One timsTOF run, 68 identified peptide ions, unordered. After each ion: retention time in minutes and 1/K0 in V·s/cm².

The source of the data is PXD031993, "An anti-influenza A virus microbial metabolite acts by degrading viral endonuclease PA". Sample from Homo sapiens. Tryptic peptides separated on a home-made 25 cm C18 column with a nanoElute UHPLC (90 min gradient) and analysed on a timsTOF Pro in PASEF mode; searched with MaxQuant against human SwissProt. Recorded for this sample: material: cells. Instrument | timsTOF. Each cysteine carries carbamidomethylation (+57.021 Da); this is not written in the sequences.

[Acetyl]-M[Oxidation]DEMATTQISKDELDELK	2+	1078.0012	54.1	1.243
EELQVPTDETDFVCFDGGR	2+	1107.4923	65.0	1.215
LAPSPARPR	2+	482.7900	7.6	0.858
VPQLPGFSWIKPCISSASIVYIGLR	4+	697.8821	84.1	0.915
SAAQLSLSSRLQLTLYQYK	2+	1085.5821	69.6	1.248
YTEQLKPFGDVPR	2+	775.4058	37.5	1.061
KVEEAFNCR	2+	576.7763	9.8	0.902
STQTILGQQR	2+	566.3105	17.6	0.887
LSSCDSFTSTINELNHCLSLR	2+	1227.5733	72.4	1.299
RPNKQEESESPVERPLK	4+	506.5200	7.7	0.817
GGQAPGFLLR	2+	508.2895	43.2	0.854
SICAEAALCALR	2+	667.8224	52.6	0.956
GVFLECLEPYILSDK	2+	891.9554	82.1	1.107
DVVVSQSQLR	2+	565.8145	18.0	0.917
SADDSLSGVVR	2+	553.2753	25.9	0.861
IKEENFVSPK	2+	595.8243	16.5	0.940
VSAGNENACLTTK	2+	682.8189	12.4	0.967
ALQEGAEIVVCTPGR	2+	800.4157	40.2	1.064
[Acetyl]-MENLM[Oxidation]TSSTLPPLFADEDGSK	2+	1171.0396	89.1	1.287
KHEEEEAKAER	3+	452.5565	0.6	0.780
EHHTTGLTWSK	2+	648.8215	12.4	0.942
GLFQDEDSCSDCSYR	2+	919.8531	33.7	1.096
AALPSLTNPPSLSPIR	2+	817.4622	65.0	1.066
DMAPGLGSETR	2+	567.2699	23.1	0.877
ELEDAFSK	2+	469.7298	26.6	0.816
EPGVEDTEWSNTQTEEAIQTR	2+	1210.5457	42.0	1.269
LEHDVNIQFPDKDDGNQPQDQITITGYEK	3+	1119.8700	50.1	1.086
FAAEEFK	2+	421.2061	24.0	0.785
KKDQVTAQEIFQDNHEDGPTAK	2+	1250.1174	23.0	1.275
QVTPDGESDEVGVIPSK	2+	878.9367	33.7	1.090
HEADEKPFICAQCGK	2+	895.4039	14.8	1.085
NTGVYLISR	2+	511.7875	33.9	0.855
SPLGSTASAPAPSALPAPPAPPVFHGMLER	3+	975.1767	70.9	1.072
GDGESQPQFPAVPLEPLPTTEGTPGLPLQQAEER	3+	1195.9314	80.8	1.133
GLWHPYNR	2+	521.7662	22.9	0.886
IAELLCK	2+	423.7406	27.6	0.773
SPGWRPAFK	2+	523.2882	32.7	0.850
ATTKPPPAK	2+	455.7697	5.6	0.880
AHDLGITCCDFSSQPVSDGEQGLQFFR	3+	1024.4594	67.9	1.051
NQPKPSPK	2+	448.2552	2.5	0.855
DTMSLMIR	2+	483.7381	46.4	0.816
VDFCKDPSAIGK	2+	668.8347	23.8	0.995
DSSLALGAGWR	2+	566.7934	48.2	0.889
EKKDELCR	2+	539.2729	6.2	0.865
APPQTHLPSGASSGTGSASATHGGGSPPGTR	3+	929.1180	14.1	1.151
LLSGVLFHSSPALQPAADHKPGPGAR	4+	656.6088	43.2	0.913
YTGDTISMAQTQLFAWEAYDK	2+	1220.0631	80.0	1.294
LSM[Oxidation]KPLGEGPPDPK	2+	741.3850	11.0	1.048
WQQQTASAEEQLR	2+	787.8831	22.9	1.017
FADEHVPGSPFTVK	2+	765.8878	40.0	1.032
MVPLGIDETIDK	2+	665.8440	52.6	0.963
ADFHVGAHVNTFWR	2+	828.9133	43.2	1.096
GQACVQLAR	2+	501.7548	14.7	0.837
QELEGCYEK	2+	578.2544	12.2	0.900
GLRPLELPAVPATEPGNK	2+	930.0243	51.7	1.154
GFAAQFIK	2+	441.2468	42.8	0.800
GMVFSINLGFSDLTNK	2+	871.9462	82.3	1.121
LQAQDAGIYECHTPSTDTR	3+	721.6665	24.5	0.908
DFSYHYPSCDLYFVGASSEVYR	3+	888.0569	69.1	0.993
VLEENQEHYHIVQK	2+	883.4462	14.9	1.140
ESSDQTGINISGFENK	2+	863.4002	42.0	1.077
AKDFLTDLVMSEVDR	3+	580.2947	75.9	0.861
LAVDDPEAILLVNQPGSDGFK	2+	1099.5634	76.7	1.263
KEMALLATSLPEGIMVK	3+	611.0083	67.2	0.935
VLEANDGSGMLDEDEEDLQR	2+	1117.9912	44.6	1.224
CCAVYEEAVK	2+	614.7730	22.2	0.924
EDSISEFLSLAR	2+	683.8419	78.5	0.974
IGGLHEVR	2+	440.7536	21.7	0.809